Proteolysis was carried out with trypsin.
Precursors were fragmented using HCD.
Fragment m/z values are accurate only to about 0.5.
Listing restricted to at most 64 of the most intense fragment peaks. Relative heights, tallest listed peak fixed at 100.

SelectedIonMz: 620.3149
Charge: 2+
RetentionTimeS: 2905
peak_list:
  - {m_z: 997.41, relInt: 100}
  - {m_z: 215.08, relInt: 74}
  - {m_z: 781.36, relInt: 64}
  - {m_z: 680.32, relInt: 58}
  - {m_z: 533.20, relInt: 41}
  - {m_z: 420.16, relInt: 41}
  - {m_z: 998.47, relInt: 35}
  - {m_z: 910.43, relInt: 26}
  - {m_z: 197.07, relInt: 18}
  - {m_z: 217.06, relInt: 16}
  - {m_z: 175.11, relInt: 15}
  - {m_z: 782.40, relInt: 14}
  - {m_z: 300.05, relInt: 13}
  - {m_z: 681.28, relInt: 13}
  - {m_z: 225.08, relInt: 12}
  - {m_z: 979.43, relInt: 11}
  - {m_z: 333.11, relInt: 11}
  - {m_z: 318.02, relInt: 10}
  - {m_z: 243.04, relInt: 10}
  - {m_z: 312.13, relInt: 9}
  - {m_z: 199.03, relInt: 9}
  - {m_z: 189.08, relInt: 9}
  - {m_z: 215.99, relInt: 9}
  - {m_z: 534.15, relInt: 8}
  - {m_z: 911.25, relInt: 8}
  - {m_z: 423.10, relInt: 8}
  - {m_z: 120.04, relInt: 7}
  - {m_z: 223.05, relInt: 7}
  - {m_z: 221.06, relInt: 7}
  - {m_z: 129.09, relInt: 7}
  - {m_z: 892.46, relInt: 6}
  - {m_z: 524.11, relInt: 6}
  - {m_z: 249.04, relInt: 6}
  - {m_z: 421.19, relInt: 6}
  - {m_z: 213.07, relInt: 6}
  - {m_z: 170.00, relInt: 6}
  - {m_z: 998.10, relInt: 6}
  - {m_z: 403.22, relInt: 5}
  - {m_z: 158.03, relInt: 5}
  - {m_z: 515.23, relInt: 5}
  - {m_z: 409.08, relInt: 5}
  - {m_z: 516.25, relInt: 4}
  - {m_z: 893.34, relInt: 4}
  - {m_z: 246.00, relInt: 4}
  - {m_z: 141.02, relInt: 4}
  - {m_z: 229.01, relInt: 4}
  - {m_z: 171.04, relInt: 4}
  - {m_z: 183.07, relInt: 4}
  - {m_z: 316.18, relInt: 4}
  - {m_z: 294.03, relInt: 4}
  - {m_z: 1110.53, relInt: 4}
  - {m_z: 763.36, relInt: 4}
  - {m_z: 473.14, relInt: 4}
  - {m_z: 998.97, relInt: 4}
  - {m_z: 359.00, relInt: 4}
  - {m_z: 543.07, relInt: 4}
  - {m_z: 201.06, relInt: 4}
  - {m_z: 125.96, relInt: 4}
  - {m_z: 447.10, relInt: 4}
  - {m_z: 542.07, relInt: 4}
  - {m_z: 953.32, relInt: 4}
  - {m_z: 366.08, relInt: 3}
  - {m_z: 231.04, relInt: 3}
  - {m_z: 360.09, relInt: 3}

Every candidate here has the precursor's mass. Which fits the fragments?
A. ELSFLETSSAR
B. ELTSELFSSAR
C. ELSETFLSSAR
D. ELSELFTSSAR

The answer is C, ELSETFLSSAR. Match counts for b and y ions: 9 for A, 8 for B, 11 for C and 9 for D.

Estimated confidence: 0.99
What each peak is:
mz,ion
175.11,y(1)
246.00,y(2)
333.11,y(3)
420.16,y(4)
533.20,y(5)
680.32,y(6)
781.36,y(7)
910.43,y(8)
997.41,y(9)
1110.53,y(10)
243.04,b(2)
158.03,y(1)-17
229.01,y(2)-17
316.18,y(3)-17
403.22,y(4)-17
515.23,y(5)-18
763.36,y(7)-18
892.46,y(8)-18
979.43,y(9)-18
225.08,b(2)-18
312.13,b(3)-18
215.08,a(2)
120.04,imm F
421.19,y(4) isotope
534.15,y(5) isotope
681.28,y(6) isotope
782.40,y(7) isotope
911.25,y(8) isotope